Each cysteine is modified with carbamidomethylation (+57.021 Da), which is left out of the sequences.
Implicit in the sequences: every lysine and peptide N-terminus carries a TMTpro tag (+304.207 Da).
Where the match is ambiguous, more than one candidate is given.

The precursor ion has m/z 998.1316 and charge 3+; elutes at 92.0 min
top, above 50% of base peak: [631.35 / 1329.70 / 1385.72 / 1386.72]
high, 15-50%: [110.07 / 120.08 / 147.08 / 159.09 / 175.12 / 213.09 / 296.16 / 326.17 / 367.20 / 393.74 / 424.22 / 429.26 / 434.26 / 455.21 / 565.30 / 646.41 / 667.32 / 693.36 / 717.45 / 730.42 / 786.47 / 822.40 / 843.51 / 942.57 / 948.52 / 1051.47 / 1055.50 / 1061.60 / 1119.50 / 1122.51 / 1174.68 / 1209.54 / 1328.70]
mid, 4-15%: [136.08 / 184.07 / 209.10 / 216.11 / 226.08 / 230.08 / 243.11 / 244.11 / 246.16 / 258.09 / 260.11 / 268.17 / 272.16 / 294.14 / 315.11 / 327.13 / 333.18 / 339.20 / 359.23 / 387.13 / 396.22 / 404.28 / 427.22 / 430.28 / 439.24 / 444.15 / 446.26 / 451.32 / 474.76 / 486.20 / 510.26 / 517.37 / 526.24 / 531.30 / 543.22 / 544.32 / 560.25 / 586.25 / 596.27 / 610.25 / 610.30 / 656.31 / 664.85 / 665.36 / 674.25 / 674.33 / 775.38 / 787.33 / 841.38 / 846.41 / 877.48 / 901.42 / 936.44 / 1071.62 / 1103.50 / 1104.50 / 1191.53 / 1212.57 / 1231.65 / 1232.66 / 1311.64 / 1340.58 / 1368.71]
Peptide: EMQENDASMQNVVFDYLHATAFQ
Est. probability: 99%
Modifications: only the fixed ones; Elemental formula: C124[13C]7H195N31[15N]2O43S2; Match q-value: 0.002; Protein: Cytochrome b-c1 complex subunit 1, mitochondrial (Uqcrc1, Q9CZ13); Protein positions: 171-193
Marked peaks: {"110.07": "Imm-H", "120.08": "Imm-F", "136.08": "Imm-Y", "147.08": "y1", "294.14": "y2", "434.26": "b1", "565.30": "b2", "665.36": "a3", "674.33": "y6", "693.36": "b3", "822.40": "b4", "936.44": "b5", "1051.47": "b6", "1104.50": "b7-H2O", "1122.51": "b7", "1191.53": "b8-H2O", "1209.54": "b8", "1212.57": "y10", "1311.64": "y11", "1340.58": "b9"}

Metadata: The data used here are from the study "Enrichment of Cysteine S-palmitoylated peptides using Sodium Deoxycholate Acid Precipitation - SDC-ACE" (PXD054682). Species listed for the study: Acyrthosiphon pisum and Mus musculus. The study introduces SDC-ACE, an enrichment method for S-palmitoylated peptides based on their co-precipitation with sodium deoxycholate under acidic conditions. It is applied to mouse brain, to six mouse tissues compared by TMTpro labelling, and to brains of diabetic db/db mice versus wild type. Recorded for this sample: material: tissue membrane protein fraction (pooled TMT mix of six tissues); tmt channels: kidney, heart, brain, liver, brown adipose tissue, white adipose tissue (2 replicates each), tissue mixture; extract: SDC-ACE enriched de-palmitoylated peptides; method: TMTpro labelling, high pH RP fractionation, Orbitrap Exploris 480, HCD; fraction: high pH fraction 05. The protein sample was treated with trypsin for digestion. These are HCD spectra.